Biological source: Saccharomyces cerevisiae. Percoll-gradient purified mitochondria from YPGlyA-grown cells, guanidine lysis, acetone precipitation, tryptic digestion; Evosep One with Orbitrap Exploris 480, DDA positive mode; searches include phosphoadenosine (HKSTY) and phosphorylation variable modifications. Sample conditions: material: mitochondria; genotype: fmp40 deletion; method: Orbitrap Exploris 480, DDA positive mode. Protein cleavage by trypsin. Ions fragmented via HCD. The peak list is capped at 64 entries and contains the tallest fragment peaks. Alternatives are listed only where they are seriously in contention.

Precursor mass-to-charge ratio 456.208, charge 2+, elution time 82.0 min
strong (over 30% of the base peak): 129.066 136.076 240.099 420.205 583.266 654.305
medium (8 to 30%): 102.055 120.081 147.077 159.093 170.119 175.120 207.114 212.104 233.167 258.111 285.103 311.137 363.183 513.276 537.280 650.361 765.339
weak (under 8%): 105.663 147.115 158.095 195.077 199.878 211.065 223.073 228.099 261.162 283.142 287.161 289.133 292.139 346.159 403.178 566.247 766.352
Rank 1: EQAYGGMR - 0.99
Elemental formula: C37H58N12O13S; Matched intensity: 65%; Cleavages seen: 5 of 7; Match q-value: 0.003; Protein: Citrate synthase, mitochondrial (CIT1, P00890); Protein positions: 78-85; Taxon: Saccharomyces cerevisiae; Cleavage: one end was not made by the enzyme
Annotated peaks: 102.055 is a1 | 136.076 is imm Y | 158.095 is y1-17 | 175.120 is y1 | 240.099 is b2-18 | 258.111 is b2 | 289.133 is y2-17 | 292.139 is y5(2+) | 311.137 is b3-18 | 346.159 is y3-17 | 363.183 is y3 | 403.178 is y4-17 | 420.205 is y4 | 566.247 is y5-17 | 583.266 is y5 | 654.305 is y6 | 765.339 is y7-17